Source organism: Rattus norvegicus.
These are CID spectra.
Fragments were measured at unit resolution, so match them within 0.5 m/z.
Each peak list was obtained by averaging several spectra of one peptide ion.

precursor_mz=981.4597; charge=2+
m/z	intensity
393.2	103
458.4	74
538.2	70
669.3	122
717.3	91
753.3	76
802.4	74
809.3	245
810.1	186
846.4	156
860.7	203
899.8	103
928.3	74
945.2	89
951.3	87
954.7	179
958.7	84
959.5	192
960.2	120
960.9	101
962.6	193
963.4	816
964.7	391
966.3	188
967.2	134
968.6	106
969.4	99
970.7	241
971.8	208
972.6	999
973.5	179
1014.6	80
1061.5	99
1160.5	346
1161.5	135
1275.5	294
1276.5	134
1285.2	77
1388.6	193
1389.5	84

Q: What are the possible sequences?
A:
1. ELTTEIDSNIEQMSSHK | 99%

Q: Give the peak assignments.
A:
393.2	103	n/a
458.4	74	y4
538.2	70	n/a
669.3	122	b6-H2O
717.3	91	y6
753.3	76	n/a
802.4	74	b7
809.3	245	n/a
810.1	186	n/a
846.4	156	y7
860.7	203	y15²⁺
899.8	103	n/a
928.3	74	n/a
945.2	89	n/a
951.3	87	n/a
954.7	179	n/a
958.7	84	n/a
959.5	192	y8
960.2	120	n/a
960.9	101	n/a
962.6	193	n/a
963.4	816	n/a
964.7	391	n/a
966.3	188	n/a
967.2	134	n/a
968.6	106	n/a
969.4	99	n/a
970.7	241	n/a
971.8	208	n/a
972.6	999	prec-H2O²⁺
973.5	179	n/a
1014.6	80	n/a
1061.5	99	n/a
1160.5	346	y10
1161.5	135	y10 M+1
1275.5	294	y11
1276.5	134	y11 M+1
1285.2	77	n/a
1388.6	193	y12
1389.5	84	y12 M+1

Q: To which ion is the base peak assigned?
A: The ion at m/z 972.6 is prec-H2O²⁺, corresponding to the whole peptide after loss of water.

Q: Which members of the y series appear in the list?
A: y4, y6, y7, y8, y10, y11, y12 and y15.